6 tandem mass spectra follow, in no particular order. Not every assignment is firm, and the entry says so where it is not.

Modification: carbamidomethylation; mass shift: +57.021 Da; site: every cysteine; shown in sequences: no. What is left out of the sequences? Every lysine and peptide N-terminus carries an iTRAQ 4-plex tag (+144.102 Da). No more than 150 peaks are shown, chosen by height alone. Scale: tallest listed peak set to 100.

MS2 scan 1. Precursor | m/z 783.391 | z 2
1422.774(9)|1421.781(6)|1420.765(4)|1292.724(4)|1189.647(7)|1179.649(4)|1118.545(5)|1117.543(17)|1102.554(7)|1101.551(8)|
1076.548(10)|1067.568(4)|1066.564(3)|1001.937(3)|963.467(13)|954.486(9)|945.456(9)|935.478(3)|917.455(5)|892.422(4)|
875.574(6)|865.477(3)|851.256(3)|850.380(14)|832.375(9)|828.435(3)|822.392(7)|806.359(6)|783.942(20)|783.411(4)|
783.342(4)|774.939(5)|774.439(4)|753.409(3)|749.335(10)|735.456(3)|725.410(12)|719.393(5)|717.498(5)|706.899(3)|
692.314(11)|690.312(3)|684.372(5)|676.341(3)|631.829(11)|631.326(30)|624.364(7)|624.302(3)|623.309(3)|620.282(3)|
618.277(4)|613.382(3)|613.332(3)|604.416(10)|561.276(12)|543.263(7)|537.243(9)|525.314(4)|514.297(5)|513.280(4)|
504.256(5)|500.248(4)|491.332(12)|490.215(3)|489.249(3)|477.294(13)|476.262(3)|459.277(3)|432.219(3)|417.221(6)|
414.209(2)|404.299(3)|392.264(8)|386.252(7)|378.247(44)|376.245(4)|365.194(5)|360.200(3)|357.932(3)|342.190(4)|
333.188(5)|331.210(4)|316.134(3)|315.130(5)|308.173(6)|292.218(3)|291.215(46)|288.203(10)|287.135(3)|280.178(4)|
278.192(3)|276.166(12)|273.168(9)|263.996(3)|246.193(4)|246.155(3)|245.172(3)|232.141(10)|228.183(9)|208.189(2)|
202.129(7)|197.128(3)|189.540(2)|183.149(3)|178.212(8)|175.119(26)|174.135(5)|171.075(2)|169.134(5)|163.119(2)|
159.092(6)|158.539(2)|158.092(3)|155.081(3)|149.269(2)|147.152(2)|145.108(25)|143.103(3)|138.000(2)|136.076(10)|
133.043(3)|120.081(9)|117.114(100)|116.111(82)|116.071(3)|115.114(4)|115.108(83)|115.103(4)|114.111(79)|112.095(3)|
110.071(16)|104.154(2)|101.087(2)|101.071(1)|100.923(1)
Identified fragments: no assignments
Putative peptide: unassigned

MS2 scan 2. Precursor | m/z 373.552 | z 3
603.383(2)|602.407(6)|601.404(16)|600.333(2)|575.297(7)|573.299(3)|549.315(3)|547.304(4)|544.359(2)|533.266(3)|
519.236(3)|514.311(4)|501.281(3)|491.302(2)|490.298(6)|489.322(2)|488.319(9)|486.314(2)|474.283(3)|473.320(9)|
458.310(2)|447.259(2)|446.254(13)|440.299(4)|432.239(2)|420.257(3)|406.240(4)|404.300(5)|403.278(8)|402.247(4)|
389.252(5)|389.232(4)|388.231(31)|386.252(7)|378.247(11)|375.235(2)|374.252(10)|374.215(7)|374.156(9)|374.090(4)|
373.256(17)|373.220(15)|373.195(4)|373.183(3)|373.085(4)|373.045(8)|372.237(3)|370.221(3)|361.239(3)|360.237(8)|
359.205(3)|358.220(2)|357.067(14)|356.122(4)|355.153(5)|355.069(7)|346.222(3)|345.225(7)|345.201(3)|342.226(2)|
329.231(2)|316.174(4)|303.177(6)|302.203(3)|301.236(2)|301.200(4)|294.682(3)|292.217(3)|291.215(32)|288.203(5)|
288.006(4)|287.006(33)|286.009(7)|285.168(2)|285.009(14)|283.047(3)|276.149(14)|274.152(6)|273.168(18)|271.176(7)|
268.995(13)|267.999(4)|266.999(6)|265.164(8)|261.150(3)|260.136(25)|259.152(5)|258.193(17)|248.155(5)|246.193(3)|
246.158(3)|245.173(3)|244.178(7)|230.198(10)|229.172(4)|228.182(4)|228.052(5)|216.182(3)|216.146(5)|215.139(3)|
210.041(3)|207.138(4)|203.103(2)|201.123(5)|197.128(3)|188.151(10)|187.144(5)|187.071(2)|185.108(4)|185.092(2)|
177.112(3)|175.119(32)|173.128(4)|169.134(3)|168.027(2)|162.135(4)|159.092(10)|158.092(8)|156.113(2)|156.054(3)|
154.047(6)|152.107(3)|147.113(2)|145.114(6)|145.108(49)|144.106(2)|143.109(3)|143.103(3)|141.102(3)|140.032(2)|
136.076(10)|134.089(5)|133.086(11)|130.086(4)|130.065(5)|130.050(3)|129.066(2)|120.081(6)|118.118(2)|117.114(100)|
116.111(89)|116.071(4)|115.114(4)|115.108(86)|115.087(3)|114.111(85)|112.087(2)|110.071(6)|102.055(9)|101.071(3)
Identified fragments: no assignments
Putative peptide: none found

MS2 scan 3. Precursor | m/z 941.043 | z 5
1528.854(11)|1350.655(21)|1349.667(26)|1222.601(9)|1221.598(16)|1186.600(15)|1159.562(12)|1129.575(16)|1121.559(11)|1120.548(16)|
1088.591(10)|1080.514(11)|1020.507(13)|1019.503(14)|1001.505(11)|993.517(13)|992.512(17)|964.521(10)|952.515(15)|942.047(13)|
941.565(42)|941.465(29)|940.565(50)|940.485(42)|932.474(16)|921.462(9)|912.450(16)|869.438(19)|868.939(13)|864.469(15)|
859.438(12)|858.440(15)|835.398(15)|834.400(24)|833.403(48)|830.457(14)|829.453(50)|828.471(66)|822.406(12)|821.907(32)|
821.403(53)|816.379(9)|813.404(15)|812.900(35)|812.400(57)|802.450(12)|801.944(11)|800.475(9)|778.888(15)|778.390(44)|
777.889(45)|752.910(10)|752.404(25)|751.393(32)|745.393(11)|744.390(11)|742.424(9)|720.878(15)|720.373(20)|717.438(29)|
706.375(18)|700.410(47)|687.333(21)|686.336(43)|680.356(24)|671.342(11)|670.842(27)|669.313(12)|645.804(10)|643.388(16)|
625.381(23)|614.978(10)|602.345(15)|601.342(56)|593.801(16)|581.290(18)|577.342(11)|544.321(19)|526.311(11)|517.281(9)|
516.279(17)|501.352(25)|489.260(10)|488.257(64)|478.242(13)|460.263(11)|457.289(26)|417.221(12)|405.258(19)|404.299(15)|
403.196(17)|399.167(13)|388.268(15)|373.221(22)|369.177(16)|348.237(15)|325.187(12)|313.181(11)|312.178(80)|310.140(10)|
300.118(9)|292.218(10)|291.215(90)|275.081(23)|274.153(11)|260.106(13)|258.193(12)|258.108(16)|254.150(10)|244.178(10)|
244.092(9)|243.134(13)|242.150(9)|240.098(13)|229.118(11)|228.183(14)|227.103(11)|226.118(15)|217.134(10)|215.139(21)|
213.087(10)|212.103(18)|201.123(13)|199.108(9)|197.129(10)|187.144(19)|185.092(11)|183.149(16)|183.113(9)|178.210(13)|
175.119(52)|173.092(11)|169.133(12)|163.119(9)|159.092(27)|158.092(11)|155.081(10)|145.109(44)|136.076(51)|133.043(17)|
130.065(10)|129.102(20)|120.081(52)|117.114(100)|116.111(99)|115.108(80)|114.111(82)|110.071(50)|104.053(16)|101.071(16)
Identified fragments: no assignments
Putative peptide: none found

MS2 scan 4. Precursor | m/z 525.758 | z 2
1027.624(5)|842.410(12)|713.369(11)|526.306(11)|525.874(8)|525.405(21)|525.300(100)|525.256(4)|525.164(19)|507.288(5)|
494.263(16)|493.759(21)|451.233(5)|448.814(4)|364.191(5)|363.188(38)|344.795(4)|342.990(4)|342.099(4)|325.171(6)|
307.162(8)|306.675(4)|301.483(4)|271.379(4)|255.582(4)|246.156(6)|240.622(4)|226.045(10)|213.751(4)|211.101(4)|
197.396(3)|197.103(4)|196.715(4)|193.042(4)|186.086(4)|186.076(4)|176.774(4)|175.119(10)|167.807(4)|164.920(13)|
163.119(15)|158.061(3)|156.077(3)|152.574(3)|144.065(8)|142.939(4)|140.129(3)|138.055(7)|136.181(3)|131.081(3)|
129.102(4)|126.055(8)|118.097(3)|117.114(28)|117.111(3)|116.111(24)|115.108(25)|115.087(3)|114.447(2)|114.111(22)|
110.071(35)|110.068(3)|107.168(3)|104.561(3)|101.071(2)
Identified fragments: no assignments
Putative peptide: no reliable match

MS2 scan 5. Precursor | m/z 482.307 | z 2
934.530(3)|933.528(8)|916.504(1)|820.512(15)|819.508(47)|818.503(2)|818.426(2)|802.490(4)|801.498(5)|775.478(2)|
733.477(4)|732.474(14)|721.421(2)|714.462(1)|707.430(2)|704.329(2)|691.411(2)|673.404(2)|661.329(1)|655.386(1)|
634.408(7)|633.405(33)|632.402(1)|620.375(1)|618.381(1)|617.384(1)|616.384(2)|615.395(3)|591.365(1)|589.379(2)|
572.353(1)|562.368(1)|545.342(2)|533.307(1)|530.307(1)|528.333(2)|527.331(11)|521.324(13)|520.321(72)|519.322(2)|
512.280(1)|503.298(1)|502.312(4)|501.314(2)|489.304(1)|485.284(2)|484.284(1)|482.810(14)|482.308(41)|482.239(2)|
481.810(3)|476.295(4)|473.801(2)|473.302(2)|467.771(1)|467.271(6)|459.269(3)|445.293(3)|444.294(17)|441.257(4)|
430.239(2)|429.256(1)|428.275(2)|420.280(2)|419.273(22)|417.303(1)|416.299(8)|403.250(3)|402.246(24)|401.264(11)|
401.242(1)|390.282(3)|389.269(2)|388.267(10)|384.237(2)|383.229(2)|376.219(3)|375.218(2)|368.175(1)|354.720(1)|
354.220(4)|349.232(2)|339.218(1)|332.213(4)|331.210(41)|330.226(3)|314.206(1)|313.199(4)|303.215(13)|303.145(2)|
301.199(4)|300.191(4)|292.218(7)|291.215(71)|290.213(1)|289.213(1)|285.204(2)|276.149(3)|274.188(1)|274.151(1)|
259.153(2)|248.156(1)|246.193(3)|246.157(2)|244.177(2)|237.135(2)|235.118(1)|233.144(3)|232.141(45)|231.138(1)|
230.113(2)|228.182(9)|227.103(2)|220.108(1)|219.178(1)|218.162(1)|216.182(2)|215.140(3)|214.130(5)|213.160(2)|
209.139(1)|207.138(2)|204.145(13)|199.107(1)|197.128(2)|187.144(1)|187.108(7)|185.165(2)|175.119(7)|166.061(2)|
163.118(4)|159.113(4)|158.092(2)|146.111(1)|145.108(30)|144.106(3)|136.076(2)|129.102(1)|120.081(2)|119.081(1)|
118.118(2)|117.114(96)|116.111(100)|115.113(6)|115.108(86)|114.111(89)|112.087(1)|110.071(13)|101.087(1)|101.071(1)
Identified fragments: no assignments
Putative peptide: no peptide assigned

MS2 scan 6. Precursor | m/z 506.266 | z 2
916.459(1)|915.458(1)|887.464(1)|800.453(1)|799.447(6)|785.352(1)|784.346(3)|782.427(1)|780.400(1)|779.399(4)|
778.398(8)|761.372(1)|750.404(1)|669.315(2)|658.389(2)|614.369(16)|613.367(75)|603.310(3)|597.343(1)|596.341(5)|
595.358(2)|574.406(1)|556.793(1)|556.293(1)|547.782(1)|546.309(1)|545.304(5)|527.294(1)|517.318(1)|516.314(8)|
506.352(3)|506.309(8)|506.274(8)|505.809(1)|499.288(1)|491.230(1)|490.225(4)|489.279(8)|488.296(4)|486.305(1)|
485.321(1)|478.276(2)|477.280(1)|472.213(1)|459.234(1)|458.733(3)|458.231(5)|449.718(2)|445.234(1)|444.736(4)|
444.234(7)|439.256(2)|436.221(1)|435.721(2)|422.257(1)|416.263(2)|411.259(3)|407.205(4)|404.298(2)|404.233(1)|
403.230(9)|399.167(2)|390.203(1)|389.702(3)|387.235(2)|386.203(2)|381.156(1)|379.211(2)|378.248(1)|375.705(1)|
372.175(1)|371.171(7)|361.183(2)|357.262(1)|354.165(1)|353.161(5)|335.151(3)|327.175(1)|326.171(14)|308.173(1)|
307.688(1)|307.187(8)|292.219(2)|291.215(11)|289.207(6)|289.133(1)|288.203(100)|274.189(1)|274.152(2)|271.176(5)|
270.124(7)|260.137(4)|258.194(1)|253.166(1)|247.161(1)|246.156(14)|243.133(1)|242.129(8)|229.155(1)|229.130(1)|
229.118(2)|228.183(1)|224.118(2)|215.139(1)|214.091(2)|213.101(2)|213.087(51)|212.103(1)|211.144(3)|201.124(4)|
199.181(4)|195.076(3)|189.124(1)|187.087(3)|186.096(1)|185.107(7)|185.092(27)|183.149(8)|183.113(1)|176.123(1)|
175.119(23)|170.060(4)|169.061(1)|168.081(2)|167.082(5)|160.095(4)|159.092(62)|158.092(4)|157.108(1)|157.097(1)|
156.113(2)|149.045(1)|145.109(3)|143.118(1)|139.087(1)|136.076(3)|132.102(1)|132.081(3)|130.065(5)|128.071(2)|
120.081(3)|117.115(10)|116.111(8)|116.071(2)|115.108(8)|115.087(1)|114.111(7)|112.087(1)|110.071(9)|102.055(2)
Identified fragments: no assignments
Putative peptide: none found

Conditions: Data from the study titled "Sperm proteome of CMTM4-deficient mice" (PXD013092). The biological material was derived from Mus musculus. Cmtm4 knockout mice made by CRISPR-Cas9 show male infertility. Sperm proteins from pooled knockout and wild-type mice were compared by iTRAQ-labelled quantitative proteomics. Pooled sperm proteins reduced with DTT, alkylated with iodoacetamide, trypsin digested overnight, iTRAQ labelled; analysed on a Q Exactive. The sample: material: sperm; itraq mix: Cmtm4 knockout and wild type. For digestion, trypsin was used. Spectra were acquired on Q Exactive.